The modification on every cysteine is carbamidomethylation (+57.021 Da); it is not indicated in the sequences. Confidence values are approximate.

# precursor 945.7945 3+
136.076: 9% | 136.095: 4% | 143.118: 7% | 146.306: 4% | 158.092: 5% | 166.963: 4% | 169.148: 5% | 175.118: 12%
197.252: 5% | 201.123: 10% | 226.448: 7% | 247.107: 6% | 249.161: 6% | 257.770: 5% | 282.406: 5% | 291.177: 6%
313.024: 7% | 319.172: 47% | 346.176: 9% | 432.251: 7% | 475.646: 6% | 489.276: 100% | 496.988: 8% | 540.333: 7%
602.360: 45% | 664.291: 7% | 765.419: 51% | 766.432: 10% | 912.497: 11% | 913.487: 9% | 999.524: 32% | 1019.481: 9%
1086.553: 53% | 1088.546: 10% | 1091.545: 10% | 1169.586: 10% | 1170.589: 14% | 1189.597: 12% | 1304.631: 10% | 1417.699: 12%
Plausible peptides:
1. YTVLFSHGNAVDLGQM[+15.9949]SSFYIGLGSR [confident, 99%]
Modifications: oxidation on M16; Formula: C127H191N33O39S; Monoisotopic mass: 2834.3698 Da; Error: -2.9 ppm; Share of listed intensity explained: 78%; Bond coverage: 13 of 25; From protein: Alpha/beta hydrolase domain-containing protein 17A (ABHD17A, Q96GS6); Location: 112-137; Species: Homo sapiens; Neutral mass: 2834.362 Da
Ions assigned: 175.12 -> y1, 319.17 -> y3, 432.25 -> y4, 489.28 -> y5, 602.36 -> y6, 765.42 -> y7, 912.50 -> y8, 999.52 -> y9, 1086.55 -> y10, 1019.48 -> b9, 1189.60 -> b11, 1304.63 -> b12, 1417.70 -> b13, 158.09 -> y1-NH3, 1169.59 -> y11-CH4SO, 247.11 -> b2-H2O, 346.18 -> b3-H2O, 201.12 -> TV internal, 136.08 -> Y immonium, 1170.59 -> y11-CH4SO isotope

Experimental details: Organism of origin: Homo sapiens. Protease: trypsin. These are HCD spectra.